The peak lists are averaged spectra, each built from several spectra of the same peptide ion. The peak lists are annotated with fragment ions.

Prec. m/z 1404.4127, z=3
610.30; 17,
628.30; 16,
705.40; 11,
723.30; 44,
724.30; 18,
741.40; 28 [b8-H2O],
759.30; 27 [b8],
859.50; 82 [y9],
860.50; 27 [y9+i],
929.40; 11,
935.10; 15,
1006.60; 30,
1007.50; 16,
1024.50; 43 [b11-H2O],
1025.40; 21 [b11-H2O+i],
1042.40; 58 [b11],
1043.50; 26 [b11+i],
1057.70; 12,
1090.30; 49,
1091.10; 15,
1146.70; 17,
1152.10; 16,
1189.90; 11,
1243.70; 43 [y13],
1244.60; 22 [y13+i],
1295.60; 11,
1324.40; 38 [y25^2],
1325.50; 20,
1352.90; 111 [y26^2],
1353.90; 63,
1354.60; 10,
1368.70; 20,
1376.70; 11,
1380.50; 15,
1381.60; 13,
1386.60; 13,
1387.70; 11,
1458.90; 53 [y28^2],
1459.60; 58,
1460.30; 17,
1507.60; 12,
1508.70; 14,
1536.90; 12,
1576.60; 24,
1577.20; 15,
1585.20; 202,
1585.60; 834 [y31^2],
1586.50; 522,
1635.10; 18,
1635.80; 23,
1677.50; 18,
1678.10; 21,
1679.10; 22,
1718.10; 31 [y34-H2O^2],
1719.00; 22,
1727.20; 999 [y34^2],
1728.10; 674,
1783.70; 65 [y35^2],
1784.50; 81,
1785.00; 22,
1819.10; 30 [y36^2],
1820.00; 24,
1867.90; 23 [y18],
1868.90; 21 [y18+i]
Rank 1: LSSTGEALPSVPGVVLGPEELPVDVLQFHPTADGVLVSTAGR - probable
PTMs: none
Molecular formula: C188H304N48O61
From protein: Coronin-7 (Coro7, O35828)
Residues: 107-148
Protein's organism: Rattus norvegicus

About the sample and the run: Source organism: Rattus norvegicus. Spectra were acquired by CID fragmentation. The fragment scans are low resolution (about ±0.5 m/z).